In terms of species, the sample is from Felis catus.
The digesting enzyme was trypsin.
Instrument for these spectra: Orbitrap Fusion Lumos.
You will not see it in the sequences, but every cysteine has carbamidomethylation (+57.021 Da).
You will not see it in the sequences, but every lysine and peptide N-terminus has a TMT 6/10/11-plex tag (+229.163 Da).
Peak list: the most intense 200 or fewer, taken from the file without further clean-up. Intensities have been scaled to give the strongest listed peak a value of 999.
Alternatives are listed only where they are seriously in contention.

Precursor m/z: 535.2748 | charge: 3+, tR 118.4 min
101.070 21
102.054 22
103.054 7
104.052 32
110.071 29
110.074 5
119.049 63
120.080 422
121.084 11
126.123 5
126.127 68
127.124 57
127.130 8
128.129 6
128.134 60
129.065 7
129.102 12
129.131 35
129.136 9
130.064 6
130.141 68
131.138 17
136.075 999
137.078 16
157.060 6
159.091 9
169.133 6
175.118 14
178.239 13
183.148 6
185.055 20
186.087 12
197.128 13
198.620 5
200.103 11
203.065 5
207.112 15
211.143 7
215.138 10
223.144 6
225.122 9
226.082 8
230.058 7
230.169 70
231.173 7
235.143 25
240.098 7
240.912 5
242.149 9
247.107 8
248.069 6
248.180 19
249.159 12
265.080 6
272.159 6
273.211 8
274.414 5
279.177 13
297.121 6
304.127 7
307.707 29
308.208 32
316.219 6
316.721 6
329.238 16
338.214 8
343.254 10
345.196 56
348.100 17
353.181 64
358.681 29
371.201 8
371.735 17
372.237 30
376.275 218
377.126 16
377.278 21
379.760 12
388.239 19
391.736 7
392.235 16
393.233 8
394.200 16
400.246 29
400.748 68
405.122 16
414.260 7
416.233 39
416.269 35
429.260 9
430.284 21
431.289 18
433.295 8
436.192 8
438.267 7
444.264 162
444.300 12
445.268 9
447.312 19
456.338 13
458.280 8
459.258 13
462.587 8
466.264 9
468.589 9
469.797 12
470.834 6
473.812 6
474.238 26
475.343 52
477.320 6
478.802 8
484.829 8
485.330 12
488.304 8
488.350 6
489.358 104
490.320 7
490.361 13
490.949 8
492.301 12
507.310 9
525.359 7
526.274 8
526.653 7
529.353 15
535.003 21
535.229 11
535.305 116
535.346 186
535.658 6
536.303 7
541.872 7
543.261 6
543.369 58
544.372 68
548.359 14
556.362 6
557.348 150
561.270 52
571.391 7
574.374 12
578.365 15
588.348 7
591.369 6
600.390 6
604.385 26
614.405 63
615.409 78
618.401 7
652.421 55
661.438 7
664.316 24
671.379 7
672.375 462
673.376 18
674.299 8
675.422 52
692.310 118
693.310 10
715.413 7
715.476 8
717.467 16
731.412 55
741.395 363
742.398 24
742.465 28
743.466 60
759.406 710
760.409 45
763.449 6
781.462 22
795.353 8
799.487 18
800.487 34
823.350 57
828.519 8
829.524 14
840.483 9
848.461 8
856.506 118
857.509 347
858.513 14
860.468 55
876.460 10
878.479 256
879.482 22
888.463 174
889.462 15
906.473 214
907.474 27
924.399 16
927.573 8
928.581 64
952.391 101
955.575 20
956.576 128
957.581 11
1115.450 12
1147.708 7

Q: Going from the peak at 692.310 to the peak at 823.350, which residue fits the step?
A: The spacing comes out at 131.040. That corresponds to methionine (M), residue mass 131.040.

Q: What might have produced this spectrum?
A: EDSMMEYLK
Estimated confidence: 95%

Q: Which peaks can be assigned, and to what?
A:
- 102.054: immonium E
- 104.052: immonium M
- 126.123: reporter ion
- 126.127: reporter ion
- 127.124: reporter ion
- 127.130: reporter ion
- 128.129: reporter ion
- 128.134: reporter ion
- 129.131: reporter ion
- 129.136: reporter ion
- 130.141: reporter ion
- 131.138: reporter ion
- 136.075: immonium Y
- 137.078: immonium Y iso1
- 230.169: cleaved tag
- 231.173: cleaved tag iso1
- 376.275: y1
- 377.278: y1 iso1
- 474.238: b2
- 489.358: y2
- 490.361: y2 iso1
- 543.261: b3-H2O
- 561.270: b3
- 652.421: y3
- 664.316: a4
- 674.299: b4-H2O
- 692.310: b4
- 693.310: b4 iso1
- 763.449: y4-H2O
- 781.462: y4
- 795.353: a5
- 823.350: b5
- 924.399: a6
- 952.391: b6
- 1115.450: b7

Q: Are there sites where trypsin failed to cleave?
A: It has none.